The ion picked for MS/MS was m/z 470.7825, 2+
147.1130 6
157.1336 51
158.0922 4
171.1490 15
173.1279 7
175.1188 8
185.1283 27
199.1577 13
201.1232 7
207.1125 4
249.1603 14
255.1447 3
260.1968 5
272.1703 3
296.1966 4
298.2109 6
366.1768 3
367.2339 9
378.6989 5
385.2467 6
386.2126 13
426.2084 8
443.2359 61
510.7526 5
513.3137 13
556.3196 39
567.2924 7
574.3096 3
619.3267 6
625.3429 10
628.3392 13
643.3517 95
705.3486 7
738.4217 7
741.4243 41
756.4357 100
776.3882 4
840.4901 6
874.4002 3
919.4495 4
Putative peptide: AILSLGPNR (confident, 98%)
Modified residues: none; Formula: C41H73N13O12; Monoisotopic mass: 939.5502 Da; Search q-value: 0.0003
Peak labels: a2 at 157.1336, y1-17 at 158.0922, internal LS-28 at 173.1279, y1 at 175.1188, b2 at 185.1283, internal LS at 201.1232, b3 at 298.2109, b4-18 at 367.2339, b4 at 385.2467, y3 at 386.2126, y4-17 at 426.2084, y4 at 443.2359, y5 at 556.3196, y6-18 at 625.3429, y6 at 643.3517, y7-18 at 738.4217, y7 at 756.4357

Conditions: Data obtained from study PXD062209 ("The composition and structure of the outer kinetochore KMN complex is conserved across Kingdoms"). Organism: Arabidopsis thaliana. Arabidopsis cell cultures expressing GSrhino-tagged baits; GSrhino affinity pull-down, on-bead tryptic digestion; LC-MS/MS on Q Exactive; NSAF-based filtering against a control AP-MS dataset. Sample conditions: material: cell suspension culture; extract: GSrhino affinity purification, on-bead digest. The peptides come from proteins digested with trypsin. The peptides were measured on Q Exactive.